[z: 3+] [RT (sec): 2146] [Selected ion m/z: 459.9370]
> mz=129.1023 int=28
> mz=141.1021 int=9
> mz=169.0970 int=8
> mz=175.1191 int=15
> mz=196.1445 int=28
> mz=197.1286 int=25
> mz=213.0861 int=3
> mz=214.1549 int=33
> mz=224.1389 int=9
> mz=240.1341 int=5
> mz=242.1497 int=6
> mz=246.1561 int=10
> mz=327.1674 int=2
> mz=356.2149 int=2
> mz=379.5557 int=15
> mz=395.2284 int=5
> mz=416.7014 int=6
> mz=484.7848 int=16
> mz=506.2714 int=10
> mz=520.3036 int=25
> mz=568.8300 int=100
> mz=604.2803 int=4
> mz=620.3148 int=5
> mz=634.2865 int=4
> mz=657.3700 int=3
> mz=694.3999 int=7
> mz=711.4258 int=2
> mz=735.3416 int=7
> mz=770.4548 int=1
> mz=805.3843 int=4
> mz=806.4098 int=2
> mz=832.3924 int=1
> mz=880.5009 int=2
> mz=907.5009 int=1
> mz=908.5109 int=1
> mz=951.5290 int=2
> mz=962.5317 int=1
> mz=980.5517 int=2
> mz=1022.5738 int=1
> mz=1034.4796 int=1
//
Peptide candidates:
1. QLPAASVPRPVSR: strong, 90%
Modified residues: none | Formula: C60H104N20O17 | Precursor mass error: +0.2 ppm | Bonds covered: 5 of 12 | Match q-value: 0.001 | Source protein: Aurora kinase A (Aurka, P97477) | Position in protein: 72-84 | Neutral mass: 1376.789 Da
Peaks accounted for: 141.1021 -> PA-28 internal; 169.0970 -> PA internal; 175.1191 -> y1; 197.1286 -> VP internal; 214.1549 -> a2; 224.1389 -> b2-18; 240.1341 -> PAA internal; 242.1497 -> b2; 327.1674 -> PAAS internal; 356.2149 -> y6^2; 379.5557 -> y11^3; 484.7848 -> y9^2; 520.3036 -> y10^2; 568.8300 -> y11^2; 694.3999 -> y6-17; 711.4258 -> y6; 880.5009 -> y8-17; 951.5290 -> y9-17; 1022.5738 -> y10-17
Likely interfering peptide: SPDNPFSR, charge 2, m/z 460.22; its peaks: 506.2714 -> y4; 620.3148 -> y5; 735.3416 -> y6; 832.3924 -> y7

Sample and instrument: The origin of the sample is Mus musculus. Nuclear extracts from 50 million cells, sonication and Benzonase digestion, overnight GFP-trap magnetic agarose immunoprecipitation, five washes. The sample: material: nuclear extract; extract: GFP-trap immunoprecipitate. The proteins had been digested by trypsin. Fragmentation was carried out by HCD, with Q Exactive HF-X as the instrument.